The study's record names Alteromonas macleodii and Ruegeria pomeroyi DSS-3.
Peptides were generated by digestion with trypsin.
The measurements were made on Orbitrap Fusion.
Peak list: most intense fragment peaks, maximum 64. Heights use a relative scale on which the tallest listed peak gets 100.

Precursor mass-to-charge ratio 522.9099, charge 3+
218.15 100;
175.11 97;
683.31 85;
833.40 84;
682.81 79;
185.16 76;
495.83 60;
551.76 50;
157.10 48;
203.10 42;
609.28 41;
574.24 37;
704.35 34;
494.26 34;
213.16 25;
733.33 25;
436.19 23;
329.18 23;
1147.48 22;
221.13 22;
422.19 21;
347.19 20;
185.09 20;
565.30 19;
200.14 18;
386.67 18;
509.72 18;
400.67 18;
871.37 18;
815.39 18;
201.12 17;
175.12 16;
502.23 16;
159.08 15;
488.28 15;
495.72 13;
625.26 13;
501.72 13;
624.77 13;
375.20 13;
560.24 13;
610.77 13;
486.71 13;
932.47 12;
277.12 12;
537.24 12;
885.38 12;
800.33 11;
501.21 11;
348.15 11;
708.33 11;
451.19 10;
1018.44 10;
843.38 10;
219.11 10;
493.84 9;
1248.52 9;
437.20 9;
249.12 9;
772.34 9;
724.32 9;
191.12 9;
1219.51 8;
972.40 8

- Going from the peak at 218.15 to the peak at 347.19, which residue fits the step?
  Taking the difference yields 129.04, in agreement with glutamate (E), residue mass 129.04.

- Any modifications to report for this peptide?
  No, none.

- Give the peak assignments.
  175.11 a2; 185.09 b2-H2O; 200.14 y2-H2O; 201.12 y2-NH3; 203.10 b2; 218.15 y2; 329.18 y3-H2O; 347.19 y3; 348.15 internal-AFE; 494.26 y4; 501.72 b8(2+); 537.24 b9(2+); 551.76 y9(2+); 565.30 y5; 609.28 y10(2+); 610.77 b10(2+); 682.81 y11(2+); 683.31 y11(2+) isotope; 724.32 y12-H2O(2+); 733.33 y12(2+)

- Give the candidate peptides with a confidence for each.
  1. TTFDDREHAFEAK (99%)
Looks chimeric with: LVESELAER [z=2] - 175.12 y1; 213.16 b2; 375.20 y3; 488.28 y4; 704.35 y6; 833.40 y7; 932.47 y8